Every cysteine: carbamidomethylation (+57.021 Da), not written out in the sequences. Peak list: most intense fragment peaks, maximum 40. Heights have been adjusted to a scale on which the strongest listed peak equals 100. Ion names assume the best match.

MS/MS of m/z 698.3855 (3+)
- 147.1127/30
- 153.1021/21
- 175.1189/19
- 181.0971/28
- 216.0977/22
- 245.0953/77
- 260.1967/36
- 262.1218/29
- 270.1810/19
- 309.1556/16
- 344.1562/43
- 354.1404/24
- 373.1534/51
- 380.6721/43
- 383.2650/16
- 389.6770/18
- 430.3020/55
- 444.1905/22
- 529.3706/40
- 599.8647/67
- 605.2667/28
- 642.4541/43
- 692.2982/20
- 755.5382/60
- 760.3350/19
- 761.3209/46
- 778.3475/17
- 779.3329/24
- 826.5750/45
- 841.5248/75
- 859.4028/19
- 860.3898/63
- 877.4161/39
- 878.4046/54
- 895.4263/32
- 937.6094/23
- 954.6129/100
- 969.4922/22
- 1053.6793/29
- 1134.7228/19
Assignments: y(1) = 147.11, y(2) = 260.20, y(4) = 430.30, y(5) = 529.37, y(6) = 642.45, y(7) = 755.54, y(8) = 826.58, y(11)^2 = 599.86, b(9) = 895.43, y(9)-17 = 937.61, y(11)-64 = 1134.72, b(4)-18 = 354.14, b(6)-17 = 605.27, b(7)-17 = 692.30, b(8)-18 = 778.35, b(8)-17 = 779.33, b(8)-18^2 = 389.68, b(9)-18 = 877.42, b(9)-17 = 878.40, internal PM(ox) = 245.10, internal LVG = 270.18, internal PM(ox)Q = 373.15, internal LLVG = 383.27, internal PM(ox)QA = 444.19
What it could be:
#1 QGADLHSSVPM(ox)QALLVGLLK (90%)
Molecular formula: C92H157N25O28S
Monoisotopic mass: 2092.1351 Da
Precursor mass error: -0.2 ppm
Explained intensity: 59%
From protein: Aminotransferase (VSAL_II0078, B6EQ64)
Measured neutral mass: 2092.135 Da
Stretches of unproven order: Q1-V9, P10-Q12, G17-L18

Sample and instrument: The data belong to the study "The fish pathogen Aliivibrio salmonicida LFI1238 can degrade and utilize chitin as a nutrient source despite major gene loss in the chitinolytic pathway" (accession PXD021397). The biological source of the sample is Aliivibrio salmonicida LFI1238. The study tests whether the fish pathogen Aliivibrio salmonicida LFI1238 can degrade and use chitin despite gene decay in its chitinolytic pathway. Proteomics was done on cultures grown on beta-chitin as the sole carbon source, split into supernatant, cell pellet and substrate-bound fractions, to detect the chitinase and lytic polysaccharide monooxygenases. Proteins were digested with trypsin. MS2 spectra: HCD, acquired on Q Exactive.